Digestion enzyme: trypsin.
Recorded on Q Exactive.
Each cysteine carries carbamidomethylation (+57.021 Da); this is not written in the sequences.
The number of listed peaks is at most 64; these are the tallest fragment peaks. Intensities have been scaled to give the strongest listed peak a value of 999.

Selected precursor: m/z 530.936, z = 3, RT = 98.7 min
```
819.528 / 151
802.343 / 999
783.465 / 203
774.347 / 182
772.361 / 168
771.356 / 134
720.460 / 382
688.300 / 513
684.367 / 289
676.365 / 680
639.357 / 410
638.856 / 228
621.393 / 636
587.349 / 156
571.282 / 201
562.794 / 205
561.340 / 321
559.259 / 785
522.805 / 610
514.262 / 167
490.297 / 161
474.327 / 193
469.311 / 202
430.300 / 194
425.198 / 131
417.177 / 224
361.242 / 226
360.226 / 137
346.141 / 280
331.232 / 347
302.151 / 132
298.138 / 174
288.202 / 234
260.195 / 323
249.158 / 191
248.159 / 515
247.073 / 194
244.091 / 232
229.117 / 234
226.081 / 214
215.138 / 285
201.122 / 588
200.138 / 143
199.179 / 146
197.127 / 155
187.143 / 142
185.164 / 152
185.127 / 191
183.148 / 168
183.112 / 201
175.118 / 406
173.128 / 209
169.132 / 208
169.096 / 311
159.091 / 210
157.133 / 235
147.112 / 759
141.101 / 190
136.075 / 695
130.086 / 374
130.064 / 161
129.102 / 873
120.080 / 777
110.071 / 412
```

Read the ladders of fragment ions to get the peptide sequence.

The neutral mass of the precursor (m/z 530.936, 3+) is 1589.786 Da.

We read the y series from the C-terminus, starting from water plus a proton (19.018):
y1 147.112: +128.094 = K
y2 260.195: +113.083 = L/I
y3 331.232: +71.037 = A
y4 430.300: +99.068 = V
y5 561.340: +131.040 = M
y6 676.365: +115.025 = D
Gap from the last y ion to MH+: 914.43 = a stretch of undetermined residues

b ladder as read from the N-terminus, with a proton (1.007) as the base:
b? 559.259: +558.252 = a stretch of undetermined residues
b? 688.300: +129.041 = E
b? 802.343: +114.043 = N

Joining the ladders at b 802.343 and y 676.365: 113.09 = L/I

Combined: (558.252 Da)ENLDMVALK. These steps give only the mass of each gap. Leu and Ile weigh the same, so both are written L.

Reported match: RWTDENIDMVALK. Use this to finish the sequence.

558.252 = RWTD (calculated 558.255)
Peptide mass: 1589.787 Da (calculated).

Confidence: 99%
Assignments: y1-H2O+ = 129.102 | y1-NH3+ = 130.086 | y1+ = 147.112 | immonium W = 159.091 | y2+ = 260.195 | internal MVA = 302.151 | y3+ = 331.232 | internal DMV = 346.141 | internal DMVA = 417.177 | y4+ = 430.300 | b4+ = 559.259 | y5+ = 561.340 | y6+ = 676.365 | b5+ = 688.300 | a6+ = 774.347 | b6+ = 802.343